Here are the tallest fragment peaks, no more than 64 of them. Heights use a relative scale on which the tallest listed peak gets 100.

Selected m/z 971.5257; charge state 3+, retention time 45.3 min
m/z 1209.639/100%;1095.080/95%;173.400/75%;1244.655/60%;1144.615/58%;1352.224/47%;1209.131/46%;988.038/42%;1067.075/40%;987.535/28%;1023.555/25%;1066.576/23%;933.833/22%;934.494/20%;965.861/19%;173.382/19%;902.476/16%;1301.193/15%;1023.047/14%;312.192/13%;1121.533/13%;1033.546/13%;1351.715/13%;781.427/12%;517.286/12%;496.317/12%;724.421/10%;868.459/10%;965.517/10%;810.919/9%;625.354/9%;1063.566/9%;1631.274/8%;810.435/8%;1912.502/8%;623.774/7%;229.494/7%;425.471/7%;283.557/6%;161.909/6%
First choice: LPTLAEVGSAGIAIVGAPFDAGVSYRPGAR (high, 90%)
Modifications: none | Molecular formula: C131H210N36O39 | Calculated mass: 2911.5556 Da | Explained intensity: 72% | Cleavages seen: 12 of 29 | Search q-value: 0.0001
Matched peaks: 312.19 is b3, 496.32 is b5, 517.29 is y10^2, 625.35 is b6, 724.42 is b7, 902.48 is y18^2, 933.83 is y29^3, 965.52 is precursor-H2O^3, 965.86 is precursor-NH3^3, 987.54 is y20^2, 988.04 is y20^2 M+1, 1023.05 is y21^2, 1023.56 is y21^2 M+1, 1033.55 is y10, 1066.58 is y22^2, 1067.08 is y22^2 M+1, 1095.08 is y23^2, 1144.62 is y24^2, 1209.13 is y25^2, 1209.64 is y25^2 M+1, 1244.66 is y26^2, 1301.19 is y27^2, 1351.72 is y28^2

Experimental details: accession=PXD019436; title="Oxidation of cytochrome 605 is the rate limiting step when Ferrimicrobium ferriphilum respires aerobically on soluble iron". This sample is of Ferrimicrobium acidiphilum DSM 19497 origin. The sample: run type: fraction series; strain: DSM 19497; material: cells; fraction: basic reverse phase fraction 06. The sample was digested using trypsin. Mass spectrometer: Orbitrap Fusion. Fragmentation method: HCD.